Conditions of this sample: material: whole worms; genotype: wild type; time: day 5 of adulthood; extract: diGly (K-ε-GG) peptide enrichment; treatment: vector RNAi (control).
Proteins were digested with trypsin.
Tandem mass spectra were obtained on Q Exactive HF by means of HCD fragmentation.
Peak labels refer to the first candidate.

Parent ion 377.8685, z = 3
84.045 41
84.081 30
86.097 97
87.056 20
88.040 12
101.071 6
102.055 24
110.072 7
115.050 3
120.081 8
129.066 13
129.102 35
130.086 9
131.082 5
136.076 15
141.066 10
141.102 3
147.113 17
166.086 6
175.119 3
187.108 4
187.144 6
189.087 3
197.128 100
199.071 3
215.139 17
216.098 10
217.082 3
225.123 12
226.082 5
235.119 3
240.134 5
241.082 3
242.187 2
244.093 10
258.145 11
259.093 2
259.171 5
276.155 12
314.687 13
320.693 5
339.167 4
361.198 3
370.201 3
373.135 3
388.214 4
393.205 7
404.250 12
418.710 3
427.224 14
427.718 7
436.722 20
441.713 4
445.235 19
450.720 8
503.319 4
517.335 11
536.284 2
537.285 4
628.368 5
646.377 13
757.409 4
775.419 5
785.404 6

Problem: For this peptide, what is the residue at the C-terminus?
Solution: Lysine, symbol K.

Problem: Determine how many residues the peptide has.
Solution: The peptide is 9 residues long.

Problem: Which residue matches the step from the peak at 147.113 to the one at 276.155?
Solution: Gap 129.042: glutamate (E), residue mass 129.043.

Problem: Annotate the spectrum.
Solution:
- 147.113: y1
- 276.155: y2
- 404.250: y3
- 517.335: y4
- 259.171: y4²⁺
- 646.377: y5
- 775.419: y6
- 388.214: y6²⁺
- 445.235: y7²⁺
- 129.102: y1-H2O
- 130.086: y1-NH3
- 258.145: y2-H2O
- 628.368: y5-H2O
- 314.687: y5-H2O²⁺
- 757.409: y6-H2O
- 436.722: y7-NH3²⁺
- 225.123: b2-H2O
- 339.167: b3-H2O
- 102.055: a1
- 215.139: a2
- 216.098: internal-NE-CO
- 226.082: internal-NE-H2O
- 241.082: internal-EE-H2O
- 242.187: internal-IK
- 244.093: internal-NE
- 259.093: internal-EE
- 373.135: internal-NEE
- 84.045: immonium E-H2O
- 84.081: immonium K-NH3
- 86.097: immonium L/I
- 87.056: immonium N

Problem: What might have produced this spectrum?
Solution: ELNEEIKEK 99%

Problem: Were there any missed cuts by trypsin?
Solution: 1 missed: after K7.

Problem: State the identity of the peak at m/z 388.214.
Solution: At m/z 388.214 the ion is y6²⁺, which denotes the last 6 residues (EEIKEK), charge 2+.

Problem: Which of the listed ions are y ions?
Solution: y1, y2, y3, y4, y5, y6 and y7.